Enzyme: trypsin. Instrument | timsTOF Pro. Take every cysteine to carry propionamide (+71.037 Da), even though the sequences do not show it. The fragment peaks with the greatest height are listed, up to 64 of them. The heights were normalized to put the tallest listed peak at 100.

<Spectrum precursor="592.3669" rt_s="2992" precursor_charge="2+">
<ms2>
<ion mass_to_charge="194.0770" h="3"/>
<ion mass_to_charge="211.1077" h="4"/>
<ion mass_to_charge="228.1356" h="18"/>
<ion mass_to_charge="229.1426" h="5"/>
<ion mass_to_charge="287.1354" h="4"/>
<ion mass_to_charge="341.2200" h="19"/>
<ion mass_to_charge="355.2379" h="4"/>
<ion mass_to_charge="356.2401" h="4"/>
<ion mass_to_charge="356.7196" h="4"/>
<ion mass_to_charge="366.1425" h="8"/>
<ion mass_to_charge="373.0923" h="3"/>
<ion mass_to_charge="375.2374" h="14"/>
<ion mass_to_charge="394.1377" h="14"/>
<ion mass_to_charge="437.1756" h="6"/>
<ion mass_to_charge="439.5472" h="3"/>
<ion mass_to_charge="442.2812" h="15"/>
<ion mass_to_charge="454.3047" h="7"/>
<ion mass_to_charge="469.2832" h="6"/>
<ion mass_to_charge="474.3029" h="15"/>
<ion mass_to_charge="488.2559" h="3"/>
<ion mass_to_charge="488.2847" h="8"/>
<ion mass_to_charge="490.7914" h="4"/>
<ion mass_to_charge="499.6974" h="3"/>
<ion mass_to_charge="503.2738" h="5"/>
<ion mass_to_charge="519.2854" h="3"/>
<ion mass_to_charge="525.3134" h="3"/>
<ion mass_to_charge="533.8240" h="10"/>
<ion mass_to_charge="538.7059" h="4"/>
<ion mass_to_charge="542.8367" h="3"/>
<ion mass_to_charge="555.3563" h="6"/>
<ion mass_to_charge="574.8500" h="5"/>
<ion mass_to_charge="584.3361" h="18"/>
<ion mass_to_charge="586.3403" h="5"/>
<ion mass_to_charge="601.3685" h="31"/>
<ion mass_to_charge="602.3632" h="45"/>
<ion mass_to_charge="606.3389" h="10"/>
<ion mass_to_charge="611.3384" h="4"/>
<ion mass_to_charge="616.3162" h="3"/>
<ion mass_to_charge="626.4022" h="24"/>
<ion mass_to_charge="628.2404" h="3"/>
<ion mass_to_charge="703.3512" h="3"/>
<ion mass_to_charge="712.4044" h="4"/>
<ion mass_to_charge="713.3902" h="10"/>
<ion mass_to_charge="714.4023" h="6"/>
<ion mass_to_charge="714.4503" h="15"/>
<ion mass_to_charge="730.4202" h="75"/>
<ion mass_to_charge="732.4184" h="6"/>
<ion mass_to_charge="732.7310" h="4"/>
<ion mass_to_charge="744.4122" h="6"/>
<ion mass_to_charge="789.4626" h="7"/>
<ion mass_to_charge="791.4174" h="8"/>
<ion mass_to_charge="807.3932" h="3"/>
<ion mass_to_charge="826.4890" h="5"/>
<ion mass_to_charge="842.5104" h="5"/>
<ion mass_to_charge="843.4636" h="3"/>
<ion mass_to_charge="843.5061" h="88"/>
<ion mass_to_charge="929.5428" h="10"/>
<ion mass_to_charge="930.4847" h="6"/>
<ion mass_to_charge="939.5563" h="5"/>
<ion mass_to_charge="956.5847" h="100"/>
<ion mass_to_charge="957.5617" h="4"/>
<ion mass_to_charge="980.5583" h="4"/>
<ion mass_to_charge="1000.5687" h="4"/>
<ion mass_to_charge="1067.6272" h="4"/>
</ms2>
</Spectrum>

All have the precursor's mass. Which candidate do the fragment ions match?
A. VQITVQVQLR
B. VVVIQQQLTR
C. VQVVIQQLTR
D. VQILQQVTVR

D, VQILQQVTVR.

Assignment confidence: 99%
Explained peaks:
b2-NH3: 211.1077
b2: 228.1356
b3: 341.2200
int. QIL: 355.2379
y3: 375.2374
b4: 454.3047
y4: 474.3029
y9-H2O++: 533.8240
y9++: 542.8367
y5: 602.3632
y6-H2O: 712.4044
y6-NH3: 713.3902
y6: 730.4202
y7-NH3: 826.4890
y7: 843.5061
y8-NH3: 939.5563
y8: 956.5847
y9-NH3: 1067.6272